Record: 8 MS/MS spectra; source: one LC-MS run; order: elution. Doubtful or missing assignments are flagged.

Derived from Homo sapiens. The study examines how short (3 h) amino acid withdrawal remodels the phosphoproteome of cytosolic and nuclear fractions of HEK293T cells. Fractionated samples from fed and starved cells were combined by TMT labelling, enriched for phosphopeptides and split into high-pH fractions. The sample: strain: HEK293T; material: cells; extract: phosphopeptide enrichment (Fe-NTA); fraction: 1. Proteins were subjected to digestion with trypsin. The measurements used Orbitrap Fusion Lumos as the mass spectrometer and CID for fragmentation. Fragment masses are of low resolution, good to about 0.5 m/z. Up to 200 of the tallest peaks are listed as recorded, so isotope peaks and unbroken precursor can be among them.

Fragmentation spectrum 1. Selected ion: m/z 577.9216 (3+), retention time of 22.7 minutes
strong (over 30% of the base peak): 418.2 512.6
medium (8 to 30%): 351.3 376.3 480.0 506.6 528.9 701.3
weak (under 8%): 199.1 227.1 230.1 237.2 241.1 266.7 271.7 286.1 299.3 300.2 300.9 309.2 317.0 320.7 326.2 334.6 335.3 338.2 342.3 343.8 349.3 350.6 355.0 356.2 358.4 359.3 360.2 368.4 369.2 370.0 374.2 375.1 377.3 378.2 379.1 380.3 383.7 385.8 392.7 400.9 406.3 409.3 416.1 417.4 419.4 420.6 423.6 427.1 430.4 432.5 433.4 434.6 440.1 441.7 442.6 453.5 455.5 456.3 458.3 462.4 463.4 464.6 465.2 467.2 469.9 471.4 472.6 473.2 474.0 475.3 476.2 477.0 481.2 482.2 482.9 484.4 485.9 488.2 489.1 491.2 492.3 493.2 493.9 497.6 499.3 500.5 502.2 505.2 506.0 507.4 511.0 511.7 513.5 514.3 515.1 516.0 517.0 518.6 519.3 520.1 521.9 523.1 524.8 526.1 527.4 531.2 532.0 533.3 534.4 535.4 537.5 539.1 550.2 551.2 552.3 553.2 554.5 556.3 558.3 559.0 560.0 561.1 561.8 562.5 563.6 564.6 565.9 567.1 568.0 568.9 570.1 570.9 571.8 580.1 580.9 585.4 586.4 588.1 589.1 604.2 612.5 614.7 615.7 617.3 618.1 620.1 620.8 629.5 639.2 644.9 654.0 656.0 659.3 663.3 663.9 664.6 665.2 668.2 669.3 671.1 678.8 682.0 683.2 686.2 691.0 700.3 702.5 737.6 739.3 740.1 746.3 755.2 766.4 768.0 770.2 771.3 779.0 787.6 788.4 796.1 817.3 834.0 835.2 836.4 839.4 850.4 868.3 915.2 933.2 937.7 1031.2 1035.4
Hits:
#1 [TMT6plex]-S[Phospho]RSGS[Phospho]S[Phospho]PEVK[TMT6plex] - favoured, 65%
#2 [TMT6plex]-SRS[Phospho]GS[Phospho]S[Phospho]PEVK[TMT6plex] - outside chance, 35%
Positional isomers that this scan does not fully resolve.
Protein match: Serine/arginine repetitive matrix protein 2 (SRRM2, Q9UQ35) | Measured neutral mass: 1730.743 Da
Peaks accounted for, assuming the first: {"701.3": "y(4)+", "351.3": "y(4)++", "376.3": "y(1)+", "369.2": "a(1)+", "383.7": "b(5)-H3PO4++", "475.3": "y(2)+", "467.2": "b(6)-H3PO4++", "518.6": "y(6)++", "678.8": "b(9)++", "933.2": "b(6)-H3PO4+", "702.5": "y(4)+ M+1", "377.3": "y(1)+ M+1", "476.2": "y(2)+ M+1"}

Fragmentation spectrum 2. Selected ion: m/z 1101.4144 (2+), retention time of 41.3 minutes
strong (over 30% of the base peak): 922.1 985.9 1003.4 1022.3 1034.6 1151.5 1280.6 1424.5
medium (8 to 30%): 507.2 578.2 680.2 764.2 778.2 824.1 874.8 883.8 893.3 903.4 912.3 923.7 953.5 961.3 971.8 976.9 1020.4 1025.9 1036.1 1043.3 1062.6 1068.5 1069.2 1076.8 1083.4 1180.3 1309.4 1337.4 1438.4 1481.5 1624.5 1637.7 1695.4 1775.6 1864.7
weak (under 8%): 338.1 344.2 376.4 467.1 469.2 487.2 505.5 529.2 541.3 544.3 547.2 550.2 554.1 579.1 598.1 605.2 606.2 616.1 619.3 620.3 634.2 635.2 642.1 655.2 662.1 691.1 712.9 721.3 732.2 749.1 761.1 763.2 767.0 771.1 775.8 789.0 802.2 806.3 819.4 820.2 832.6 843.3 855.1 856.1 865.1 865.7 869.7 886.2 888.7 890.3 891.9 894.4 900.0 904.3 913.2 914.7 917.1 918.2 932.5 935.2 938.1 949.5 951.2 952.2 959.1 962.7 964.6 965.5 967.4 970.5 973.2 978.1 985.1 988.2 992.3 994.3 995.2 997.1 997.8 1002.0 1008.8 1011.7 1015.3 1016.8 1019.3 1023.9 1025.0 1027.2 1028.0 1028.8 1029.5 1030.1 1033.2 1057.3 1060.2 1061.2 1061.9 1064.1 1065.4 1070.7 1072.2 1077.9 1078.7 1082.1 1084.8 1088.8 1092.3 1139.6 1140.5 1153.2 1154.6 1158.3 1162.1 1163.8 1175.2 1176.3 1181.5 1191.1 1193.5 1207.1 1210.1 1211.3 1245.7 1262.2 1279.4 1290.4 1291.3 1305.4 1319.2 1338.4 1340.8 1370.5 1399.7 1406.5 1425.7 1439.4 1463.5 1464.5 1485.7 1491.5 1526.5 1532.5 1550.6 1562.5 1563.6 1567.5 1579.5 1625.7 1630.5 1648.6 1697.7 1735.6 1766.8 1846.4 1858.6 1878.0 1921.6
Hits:
#1 [TMT6plex]-NYAGEEEEEGSGS[Phospho]SEGFD - favoured, 80%
#2 [TMT6plex]-NYAGEEEEEGSGSS[Phospho]EGFD - outside chance, 15%
Positional isomers that this scan does not fully resolve.
Protein match: Y-box-binding protein 3 (YBX3, P16989) | Measured neutral mass: 2200.814 Da
Peaks accounted for, assuming the first: {"1280.6": "b(9)+", "985.9": "b(17)-H3PO4++", "1022.3": "b(7)+", "1151.5": "b(8)+", "1424.5": "b(11)+", "922.1": "y(9)+", "893.3": "b(6)+", "764.2": "b(5)+", "578.2": "b(3)+", "1180.3": "y(11)+", "1864.7": "b(15)+", "1624.5": "y(15)+", "1337.4": "b(10)+", "824.1": "y(9)-H3PO4+", "1481.5": "b(12)+", "680.2": "y(7)-H3PO4+", "1309.4": "y(12)+", "1438.4": "y(13)+", "507.2": "b(2)+", "778.2": "y(7)+", "1637.7": "b(14)-H3PO4+", "1695.4": "y(16)+", "1550.6": "b(13)-H3PO4+", "1338.4": "b(10)+ M+1", "1406.5": "b(11)-H2O+", "635.2": "b(4)+", "1921.6": "b(16)+", "1425.7": "b(11)+ M+1", "1526.5": "y(15)-H3PO4+", "1858.6": "y(17)+", "344.2": "b(1)+", "1735.6": "b(14)+", "1291.3": "y(12)-H2O+", "894.4": "b(6)+ M+1", "1567.5": "y(14)+", "1463.5": "b(12)-H2O+", "1439.4": "y(13)+ M+1", "1211.3": "y(12)-H3PO4+", "554.1": "y(5)+", "338.1": "y(3)+", "467.1": "y(4)+", "1648.6": "b(13)+", "1630.5": "b(13)-H2O+", "579.1": "b(3)+ M+1"}

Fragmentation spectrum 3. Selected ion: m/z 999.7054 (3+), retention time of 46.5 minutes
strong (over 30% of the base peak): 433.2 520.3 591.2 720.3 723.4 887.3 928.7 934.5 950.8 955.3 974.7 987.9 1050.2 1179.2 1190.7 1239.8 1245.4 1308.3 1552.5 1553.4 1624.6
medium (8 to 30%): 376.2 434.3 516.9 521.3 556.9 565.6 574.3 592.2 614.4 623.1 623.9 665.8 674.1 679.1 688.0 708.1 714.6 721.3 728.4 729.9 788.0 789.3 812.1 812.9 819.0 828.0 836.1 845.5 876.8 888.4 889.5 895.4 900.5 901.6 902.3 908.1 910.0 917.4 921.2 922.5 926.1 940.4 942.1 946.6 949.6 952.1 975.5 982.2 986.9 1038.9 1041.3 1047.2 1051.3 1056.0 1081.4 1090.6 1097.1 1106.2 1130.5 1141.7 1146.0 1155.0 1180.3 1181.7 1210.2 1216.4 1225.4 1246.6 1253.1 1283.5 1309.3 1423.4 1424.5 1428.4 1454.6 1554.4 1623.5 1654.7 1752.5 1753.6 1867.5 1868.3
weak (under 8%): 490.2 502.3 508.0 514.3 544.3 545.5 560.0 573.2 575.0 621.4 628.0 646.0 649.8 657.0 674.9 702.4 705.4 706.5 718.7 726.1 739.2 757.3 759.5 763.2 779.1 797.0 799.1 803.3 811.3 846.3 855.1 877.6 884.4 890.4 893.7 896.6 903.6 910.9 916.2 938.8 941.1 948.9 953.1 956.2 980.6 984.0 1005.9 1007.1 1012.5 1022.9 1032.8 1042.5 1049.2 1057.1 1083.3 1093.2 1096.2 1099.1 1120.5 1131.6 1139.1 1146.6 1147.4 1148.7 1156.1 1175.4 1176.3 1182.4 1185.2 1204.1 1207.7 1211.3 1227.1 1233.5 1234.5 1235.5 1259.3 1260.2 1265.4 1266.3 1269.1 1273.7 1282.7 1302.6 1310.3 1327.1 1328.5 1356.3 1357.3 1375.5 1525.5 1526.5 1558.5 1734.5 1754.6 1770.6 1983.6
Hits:
#1 [TMT6plex]-LS[Phospho]S[Phospho]EDEEEDEAEDDQS[Phospho]EASGK[TMT6plex] - secure, 98%
Elemental formula: C104[13C]8H178N25[15N]2O62P3 | Protein match: Neuroguidin (NGDN, Q8NEJ9) | Measured neutral mass: 2996.094 Da | Order taken from the database: L1-D5, D14-Q15
Peaks accounted for: {"934.5": "b(13)++", "520.3": "y(3)+", "1190.7": "b(18)-H3PO4++", "433.2": "y(2)+", "723.4": "y(11)++", "1552.5": "b(10)+", "591.2": "y(4)+", "1308.3": "b(8)+", "1553.4": "b(10)+ M+1", "1245.4": "y(9)+", "974.7": "y(15)++", "1624.6": "b(11)+ M+1", "1050.2": "b(6)+", "887.3": "y(6)+", "720.3": "y(5)+", "1239.8": "b(18)++", "1179.2": "b(7)+", "1753.6": "b(12)+ M+1", "1623.5": "b(11)+", "1752.5": "b(12)+", "521.3": "y(3)+ M+1", "845.5": "y(13)++", "828.0": "b(12)-H3PO4++", "688.0": "y(10)++", "1309.3": "b(8)+ M+1", "910.0": "y(14)++", "1246.6": "y(9)+ M+1", "1081.4": "b(7)-H3PO4+", "1051.3": "b(6)+ M+1", "1056.0": "b(15)++", "788.0": "y(12)++", "592.2": "y(4)+ M+1", "1180.3": "b(7)+ M+1", "376.2": "y(1)+", "1038.9": "y(16)++", "1423.4": "b(9)+", "921.2": "b(5)+", "721.3": "y(5)+ M+1", "1424.5": "b(9)+ M+1", "1868.3": "b(13)+ M+1", "1867.5": "b(13)+", "1155.0": "b(17)-H3PO4++", "888.4": "y(6)+ M+1", "574.3": "y(4)-NH3+ or y(9)-H3PO4++", "434.3": "y(2)+ M+1", "789.3": "y(6)-H3PO4+", "917.4": "y(7)-H3PO4+", "1130.5": "y(8)+ or b(16)-H2O++", "876.8": "b(12)++", "763.2": "b(11)-H3PO4++", "1525.5": "b(11)-H3PO4+", "1147.4": "y(9)-H3PO4+", "573.2": "y(4)-H2O+"}

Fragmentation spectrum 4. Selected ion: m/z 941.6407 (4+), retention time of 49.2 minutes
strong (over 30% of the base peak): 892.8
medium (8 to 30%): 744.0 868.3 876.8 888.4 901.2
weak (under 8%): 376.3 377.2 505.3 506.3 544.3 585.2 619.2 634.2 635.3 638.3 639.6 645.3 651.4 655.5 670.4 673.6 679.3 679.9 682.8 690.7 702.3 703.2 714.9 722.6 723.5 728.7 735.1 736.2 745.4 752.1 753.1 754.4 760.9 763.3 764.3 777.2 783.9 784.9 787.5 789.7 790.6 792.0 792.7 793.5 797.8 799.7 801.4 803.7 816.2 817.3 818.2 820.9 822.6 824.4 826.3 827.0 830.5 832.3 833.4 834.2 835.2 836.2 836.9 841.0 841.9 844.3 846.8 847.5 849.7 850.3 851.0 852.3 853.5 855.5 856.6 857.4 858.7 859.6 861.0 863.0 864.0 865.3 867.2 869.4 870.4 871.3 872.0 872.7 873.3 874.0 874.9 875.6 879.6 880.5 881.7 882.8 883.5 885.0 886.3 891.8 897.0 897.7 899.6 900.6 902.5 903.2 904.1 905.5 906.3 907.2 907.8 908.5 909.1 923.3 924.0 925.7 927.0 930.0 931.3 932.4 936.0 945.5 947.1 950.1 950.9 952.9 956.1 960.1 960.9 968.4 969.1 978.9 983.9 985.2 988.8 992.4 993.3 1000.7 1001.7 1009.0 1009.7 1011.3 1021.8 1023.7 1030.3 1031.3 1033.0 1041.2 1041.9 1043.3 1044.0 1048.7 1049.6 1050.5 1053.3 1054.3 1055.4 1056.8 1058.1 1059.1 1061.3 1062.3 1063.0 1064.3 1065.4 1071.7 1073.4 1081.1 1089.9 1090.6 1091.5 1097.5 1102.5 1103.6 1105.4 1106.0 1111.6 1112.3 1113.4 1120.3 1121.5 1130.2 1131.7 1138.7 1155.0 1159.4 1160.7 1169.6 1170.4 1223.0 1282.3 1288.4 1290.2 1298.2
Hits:
#1 [TMT6plex]-M[Oxidation]QNT[Phospho]DDEERPQLS[Phospho]DDERQQLS[Phospho]EEEK[TMT6plex] - favoured, 80%
Measured neutral mass: 3762.534 Da
Peaks accounted for: {"744.0": "y(10)-H3PO4++", "879.6": "y(19)-H3PO4+++", "801.4": "y(11)-H3PO4++", "1090.6": "b(15)++", "983.9": "b(14)-H3PO4++", "891.8": "b(12)++", "1033.0": "b(14)++", "1041.9": "b(15)-H3PO4++"}

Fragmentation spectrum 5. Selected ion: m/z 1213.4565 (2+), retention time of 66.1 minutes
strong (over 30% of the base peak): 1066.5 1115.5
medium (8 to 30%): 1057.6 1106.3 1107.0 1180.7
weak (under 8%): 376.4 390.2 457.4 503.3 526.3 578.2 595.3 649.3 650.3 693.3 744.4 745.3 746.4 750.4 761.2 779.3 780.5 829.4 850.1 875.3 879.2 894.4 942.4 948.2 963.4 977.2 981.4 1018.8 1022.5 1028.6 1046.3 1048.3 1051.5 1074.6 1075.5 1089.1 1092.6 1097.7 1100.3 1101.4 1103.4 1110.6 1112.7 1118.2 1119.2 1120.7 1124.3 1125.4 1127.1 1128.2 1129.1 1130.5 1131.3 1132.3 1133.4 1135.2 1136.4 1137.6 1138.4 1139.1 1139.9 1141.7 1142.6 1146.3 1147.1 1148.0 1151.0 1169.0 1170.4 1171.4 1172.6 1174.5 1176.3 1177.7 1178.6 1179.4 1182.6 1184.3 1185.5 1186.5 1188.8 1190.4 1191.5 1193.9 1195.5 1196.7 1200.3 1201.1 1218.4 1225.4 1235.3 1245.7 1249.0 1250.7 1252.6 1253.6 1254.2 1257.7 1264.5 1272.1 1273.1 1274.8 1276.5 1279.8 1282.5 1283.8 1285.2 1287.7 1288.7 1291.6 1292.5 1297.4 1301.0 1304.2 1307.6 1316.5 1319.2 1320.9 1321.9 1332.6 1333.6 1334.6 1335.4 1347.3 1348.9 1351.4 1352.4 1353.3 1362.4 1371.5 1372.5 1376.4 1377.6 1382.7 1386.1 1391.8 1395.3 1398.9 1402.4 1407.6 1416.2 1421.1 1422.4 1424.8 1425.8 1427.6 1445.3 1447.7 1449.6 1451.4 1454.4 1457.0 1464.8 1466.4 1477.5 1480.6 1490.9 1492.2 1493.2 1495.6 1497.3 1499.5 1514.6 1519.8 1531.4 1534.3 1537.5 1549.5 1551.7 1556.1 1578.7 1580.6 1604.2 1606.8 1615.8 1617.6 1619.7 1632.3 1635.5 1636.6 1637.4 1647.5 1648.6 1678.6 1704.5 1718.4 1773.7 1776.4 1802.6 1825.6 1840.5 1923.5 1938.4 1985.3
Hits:
#1 [TMT6plex]-INS[Phospho]S[Phospho]GES[Phospho]GDESDEFLQSR - secure, 98%
Elemental formula: C86[13C]4H144N24[15N]O47P3 | Protein match: Eukaryotic translation initiation factor 5B (EIF5B, O60841) | Measured neutral mass: 2424.898 Da | Order taken from the database: I1-E6, G8-D9, S11-D12, L15-R18
Peaks accounted for: {"1110.6": "y(9)+", "779.3": "y(6)+", "1282.5": "y(11)+", "650.3": "y(5)+", "981.4": "y(8)+", "1351.4": "y(12)-H3PO4+", "1549.5": "b(12)-H3PO4+", "977.2": "b(6)+", "1184.3": "b(8)-NH3+", "1046.3": "b(7)-H3PO4+", "1347.3": "b(10)-H3PO4+", "1316.5": "b(9)+", "1449.6": "y(12)+", "1218.4": "b(9)-H3PO4+", "1537.5": "y(14)-H3PO4+", "1647.5": "b(12)+", "503.3": "y(4)+", "526.3": "b(3)-H3PO4+", "1103.4": "b(8)-H3PO4+", "1352.4": "y(12)-H3PO4+ M+1", "1648.6": "b(12)+ M+1", "1185.5": "b(8)-NH3+ M+1", "693.3": "b(4)-H3PO4+"}

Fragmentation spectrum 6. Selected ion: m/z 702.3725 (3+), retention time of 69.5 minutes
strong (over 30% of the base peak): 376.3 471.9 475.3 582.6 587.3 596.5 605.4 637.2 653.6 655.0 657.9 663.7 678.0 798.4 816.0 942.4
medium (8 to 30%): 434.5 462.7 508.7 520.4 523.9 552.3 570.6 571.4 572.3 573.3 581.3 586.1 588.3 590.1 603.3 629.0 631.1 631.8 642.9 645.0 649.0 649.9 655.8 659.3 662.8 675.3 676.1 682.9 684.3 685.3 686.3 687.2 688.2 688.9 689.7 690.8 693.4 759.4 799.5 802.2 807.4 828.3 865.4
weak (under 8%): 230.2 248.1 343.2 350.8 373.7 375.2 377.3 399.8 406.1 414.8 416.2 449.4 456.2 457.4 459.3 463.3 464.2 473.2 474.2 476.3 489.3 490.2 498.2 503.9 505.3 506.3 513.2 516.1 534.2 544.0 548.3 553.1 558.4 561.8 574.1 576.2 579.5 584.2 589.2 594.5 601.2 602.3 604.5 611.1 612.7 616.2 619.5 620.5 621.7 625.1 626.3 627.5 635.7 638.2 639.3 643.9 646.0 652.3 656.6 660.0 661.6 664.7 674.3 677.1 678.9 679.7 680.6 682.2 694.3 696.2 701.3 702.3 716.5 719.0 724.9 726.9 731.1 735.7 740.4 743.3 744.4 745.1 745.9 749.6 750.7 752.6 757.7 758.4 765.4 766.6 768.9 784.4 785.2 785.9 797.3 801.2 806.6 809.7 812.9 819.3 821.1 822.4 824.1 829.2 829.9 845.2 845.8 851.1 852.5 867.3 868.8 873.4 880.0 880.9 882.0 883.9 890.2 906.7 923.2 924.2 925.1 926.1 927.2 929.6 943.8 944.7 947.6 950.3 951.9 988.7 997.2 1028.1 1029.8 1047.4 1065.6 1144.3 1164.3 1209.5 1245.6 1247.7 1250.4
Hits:
#1 [TMT6plex]-TGSDHTNPTS[Phospho]PLLVK[TMT6plex] - probable, 90%
#2 [TMT6plex]-TGSDHTNPT[Phospho]SPLLVK[TMT6plex] - outside chance, 5%
Positional isomers that this scan does not fully resolve.
Elemental formula: C83[13C]8H152N21[15N]2O31P | Protein match: RalBP1-associated Eps domain-containing protein 1 (REPS1, Q96D71) | Measured neutral mass: 2104.096 Da | Order taken from the database: T1-D4, T9-S10, P11-L12, L13-V14
Peaks accounted for, assuming the first: {"605.4": "b(10)-H3PO4++", "798.4": "y(5)+", "942.4": "b(7)+", "376.3": "y(1)+", "471.9": "b(7)++", "582.6": "y(8)++", "475.3": "y(2)+ or b(3)+", "816.0": "y(12)++ or b(13)++", "799.5": "y(5)+ M+1", "684.3": "y(4)-NH3+", "434.5": "y(6)-H3PO4++", "759.4": "b(12)++", "865.4": "b(14)++", "520.4": "b(8)++", "828.3": "b(6)+", "590.1": "b(4)+", "689.7": "y(10)++", "462.7": "b(7)-H2O++", "377.3": "y(1)+ M+1", "829.2": "b(6)+ M+1"}

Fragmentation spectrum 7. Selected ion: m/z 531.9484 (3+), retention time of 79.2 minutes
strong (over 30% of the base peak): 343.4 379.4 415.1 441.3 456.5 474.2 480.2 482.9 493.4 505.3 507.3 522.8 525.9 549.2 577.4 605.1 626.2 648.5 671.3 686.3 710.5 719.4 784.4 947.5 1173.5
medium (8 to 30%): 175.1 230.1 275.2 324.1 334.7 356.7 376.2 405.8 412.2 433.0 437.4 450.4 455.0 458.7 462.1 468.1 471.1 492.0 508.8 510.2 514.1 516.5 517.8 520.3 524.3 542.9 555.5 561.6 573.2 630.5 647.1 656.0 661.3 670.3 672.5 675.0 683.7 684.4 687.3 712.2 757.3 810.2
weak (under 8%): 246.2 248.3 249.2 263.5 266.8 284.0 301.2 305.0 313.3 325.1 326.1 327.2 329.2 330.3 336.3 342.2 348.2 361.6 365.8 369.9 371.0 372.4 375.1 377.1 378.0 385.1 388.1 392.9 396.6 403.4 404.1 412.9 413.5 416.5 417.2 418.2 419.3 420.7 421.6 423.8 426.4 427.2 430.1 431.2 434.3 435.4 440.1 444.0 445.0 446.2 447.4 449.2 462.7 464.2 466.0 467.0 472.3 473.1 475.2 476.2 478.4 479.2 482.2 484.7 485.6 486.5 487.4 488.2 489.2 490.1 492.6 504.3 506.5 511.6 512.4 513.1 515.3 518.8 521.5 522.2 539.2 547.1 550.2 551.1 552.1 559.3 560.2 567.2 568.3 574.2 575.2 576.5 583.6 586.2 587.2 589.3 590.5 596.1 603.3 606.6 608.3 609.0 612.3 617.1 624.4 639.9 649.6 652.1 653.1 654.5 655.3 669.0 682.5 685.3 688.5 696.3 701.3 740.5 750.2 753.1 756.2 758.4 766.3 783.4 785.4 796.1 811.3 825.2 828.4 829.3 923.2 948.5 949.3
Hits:
#1 [TMT6plex]-LLSQLYHS[Phospho]PAR - secure, 99%
Elemental formula: C66[13C]4H114N18[15N]O21P | Protein match: ELAV-like protein 1 (ELAVL1, Q15717) | Measured neutral mass: 1592.823 Da | Order taken from the database: L1-L2, S3-Q4, S8-P9
Peaks accounted for: {"577.4": "b(8)-H3PO4++ or y(10)-H3PO4++", "343.4": "y(3)+ or b(1)+", "671.3": "b(4)+", "784.4": "b(5)+", "710.5": "b(10)++", "474.2": "b(6)++", "456.5": "b(2)+", "947.5": "b(6)+", "542.9": "b(7)++", "405.8": "y(6)++", "324.1": "y(5)++", "647.1": "y(5)+", "275.2": "y(5)-H3PO4++", "510.2": "y(4)+", "675.0": "b(9)++", "356.7": "y(6)-H3PO4++", "810.2": "y(6)+", "661.3": "b(10)-H3PO4++", "672.5": "b(4)+ M+1", "175.1": "y(1)+", "785.4": "b(5)+ M+1", "948.5": "b(6)+ M+1", "811.3": "y(6)+ M+1", "246.2": "y(2)+"}

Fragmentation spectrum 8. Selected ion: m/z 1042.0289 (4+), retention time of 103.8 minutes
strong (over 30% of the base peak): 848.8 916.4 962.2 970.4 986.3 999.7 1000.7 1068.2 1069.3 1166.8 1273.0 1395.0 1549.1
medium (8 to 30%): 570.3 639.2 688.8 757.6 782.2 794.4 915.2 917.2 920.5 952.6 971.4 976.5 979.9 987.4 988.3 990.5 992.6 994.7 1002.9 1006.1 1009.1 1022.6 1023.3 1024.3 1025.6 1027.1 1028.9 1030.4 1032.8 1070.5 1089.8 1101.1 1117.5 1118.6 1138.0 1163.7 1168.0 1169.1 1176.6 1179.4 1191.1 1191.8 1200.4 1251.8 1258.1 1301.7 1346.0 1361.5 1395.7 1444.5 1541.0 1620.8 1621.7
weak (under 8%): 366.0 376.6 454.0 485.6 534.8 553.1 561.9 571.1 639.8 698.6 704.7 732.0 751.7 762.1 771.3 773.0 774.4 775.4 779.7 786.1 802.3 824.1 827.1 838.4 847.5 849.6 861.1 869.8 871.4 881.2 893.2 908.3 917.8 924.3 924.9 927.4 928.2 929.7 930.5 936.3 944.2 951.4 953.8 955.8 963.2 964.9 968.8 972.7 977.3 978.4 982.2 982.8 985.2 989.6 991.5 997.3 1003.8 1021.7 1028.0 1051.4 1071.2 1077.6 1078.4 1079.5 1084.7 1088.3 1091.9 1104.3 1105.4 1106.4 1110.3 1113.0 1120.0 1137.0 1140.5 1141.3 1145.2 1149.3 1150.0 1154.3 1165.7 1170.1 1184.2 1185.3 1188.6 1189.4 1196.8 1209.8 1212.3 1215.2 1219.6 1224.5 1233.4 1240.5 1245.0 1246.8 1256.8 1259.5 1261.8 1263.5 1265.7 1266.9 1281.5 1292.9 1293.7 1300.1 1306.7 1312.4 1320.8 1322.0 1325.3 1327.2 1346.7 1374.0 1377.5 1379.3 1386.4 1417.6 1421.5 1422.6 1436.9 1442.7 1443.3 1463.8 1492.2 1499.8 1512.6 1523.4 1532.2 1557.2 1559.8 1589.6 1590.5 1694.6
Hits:
#1 [TMT6plex]-DSQNGAIAPGHVSVIRPPQNLYPENIVPSFS[Phospho]PGPSGR as its M+1 isotope - probable, 95%
Elemental formula: C178[13C]4H285N51[15N]O58P | Protein match: TRAF-type zinc finger domain-containing protein 1 (TRAFD1, O14545) | Measured neutral mass: 4164.086 Da (M+1 peak) | Order taken from the database: D1-A8, P9-G10, S13-V14, I15-R16, P17-Q19, N20-L21, P23-N25, I26-V27, P28-S31, P32-R37
Peaks accounted for: {"1273.0": "b(22)++", "848.8": "b(22)+++", "1068.2": "y(10)+", "962.2": "b(25)+++", "986.3": "b(8)+", "916.4": "b(16)++", "970.4": "y(10)-H3PO4+", "1549.1": "b(27)++", "1395.0": "y(25)++", "1069.3": "y(10)+ M+1", "570.3": "y(6)+", "1620.8": "y(15)+", "1444.5": "y(26)++", "1006.1": "y(18)++", "987.4": "b(8)+ M+1", "1009.1": "y(27)+++", "1191.1": "b(21)++", "1346.0": "y(25)-H3PO4++", "782.2": "b(14)++", "1301.7": "y(23)++", "1621.7": "y(15)+ M+1", "1140.5": "b(10)+", "571.1": "y(6)+ M+1"}